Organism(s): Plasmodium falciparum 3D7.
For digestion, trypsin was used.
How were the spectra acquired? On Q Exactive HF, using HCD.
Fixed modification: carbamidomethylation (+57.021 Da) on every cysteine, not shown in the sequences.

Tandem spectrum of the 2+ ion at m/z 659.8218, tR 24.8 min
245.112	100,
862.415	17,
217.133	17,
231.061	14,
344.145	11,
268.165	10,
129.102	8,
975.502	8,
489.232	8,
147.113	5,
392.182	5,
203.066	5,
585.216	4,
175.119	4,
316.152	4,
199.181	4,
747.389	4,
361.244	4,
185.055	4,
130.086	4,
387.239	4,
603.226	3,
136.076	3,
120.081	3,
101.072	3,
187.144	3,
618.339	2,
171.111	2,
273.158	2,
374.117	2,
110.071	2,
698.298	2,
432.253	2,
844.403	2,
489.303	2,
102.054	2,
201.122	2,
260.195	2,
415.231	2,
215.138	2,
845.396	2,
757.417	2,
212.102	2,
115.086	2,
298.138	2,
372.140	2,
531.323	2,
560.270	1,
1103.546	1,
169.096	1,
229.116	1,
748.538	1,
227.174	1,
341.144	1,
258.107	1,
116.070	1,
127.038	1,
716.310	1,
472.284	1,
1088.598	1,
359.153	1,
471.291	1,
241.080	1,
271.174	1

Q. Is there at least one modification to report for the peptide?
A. Negative.

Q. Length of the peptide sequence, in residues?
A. Length: 11 residues.

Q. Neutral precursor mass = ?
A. A neutral mass of 1317.629 Da follows from (m/z − 1.00728) × 2.

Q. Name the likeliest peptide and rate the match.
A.
1. DDLIDEEQTIK (confidence 99%)

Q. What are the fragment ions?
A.
147.11,y1
260.20,y2
361.24,y3
489.30,y4
618.34,y5
747.39,y6
862.42,y7
975.50,y8
231.06,b2
344.15,b3
129.10,y1-H2O
130.09,y1-NH3
471.29,y4-H2O
844.40,y7-H2O
845.40,y7-NH3
203.07,a2
316.15,a3
341.14,EQT-H2O internal
359.15,EQT internal
374.12,DEE internal
101.07,imm(Q)
102.05,imm(E)

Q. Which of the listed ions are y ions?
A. y1, y2, y3, y4, y5, y6, y7 and y8.

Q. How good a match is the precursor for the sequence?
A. That is an error of -0.7 ppm, since the calculated m/z is 659.8223.

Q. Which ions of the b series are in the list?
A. b2 and b3.